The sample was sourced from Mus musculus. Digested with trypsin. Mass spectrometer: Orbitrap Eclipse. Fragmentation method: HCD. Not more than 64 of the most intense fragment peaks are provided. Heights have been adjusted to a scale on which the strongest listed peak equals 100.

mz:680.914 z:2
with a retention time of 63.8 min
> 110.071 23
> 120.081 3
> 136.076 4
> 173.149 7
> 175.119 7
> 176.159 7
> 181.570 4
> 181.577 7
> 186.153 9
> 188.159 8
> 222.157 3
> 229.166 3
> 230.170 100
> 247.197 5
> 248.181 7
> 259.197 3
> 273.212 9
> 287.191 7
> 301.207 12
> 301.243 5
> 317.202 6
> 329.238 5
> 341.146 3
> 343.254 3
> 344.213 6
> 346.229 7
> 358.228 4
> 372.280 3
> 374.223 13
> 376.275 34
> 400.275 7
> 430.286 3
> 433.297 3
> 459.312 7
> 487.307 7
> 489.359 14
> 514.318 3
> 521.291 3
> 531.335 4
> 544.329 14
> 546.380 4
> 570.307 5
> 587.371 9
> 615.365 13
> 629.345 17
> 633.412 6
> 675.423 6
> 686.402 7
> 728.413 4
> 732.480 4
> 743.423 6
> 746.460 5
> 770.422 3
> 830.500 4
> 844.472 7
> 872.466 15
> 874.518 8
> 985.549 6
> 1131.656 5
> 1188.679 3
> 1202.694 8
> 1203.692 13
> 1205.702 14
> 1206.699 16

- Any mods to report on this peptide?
  Yes (a TMT 6/10/11-plex tag on the N-terminus and a TMT 6/10/11-plex tag on K10).

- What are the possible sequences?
  1. [TMT6plex]-GSLGAAGELK[TMT6plex] | near certain, 99%

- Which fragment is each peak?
  cleaved tag at 230.170 | a1 at 259.197 | b1 at 287.191 | a2 at 346.229 | b2 at 374.223 | y1 at 376.275 | a3 at 459.312 | b3 at 487.307 | y2 at 489.359 | b4 at 544.329 | a5 at 587.371 | b5 at 615.365 | y4 at 675.423 | b6 at 686.402 | b7 at 743.423 | y5 at 746.460 | a8 at 844.472 | b8 at 872.466 | y7 at 874.518 | b9 at 985.549

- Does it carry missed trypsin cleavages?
  None present.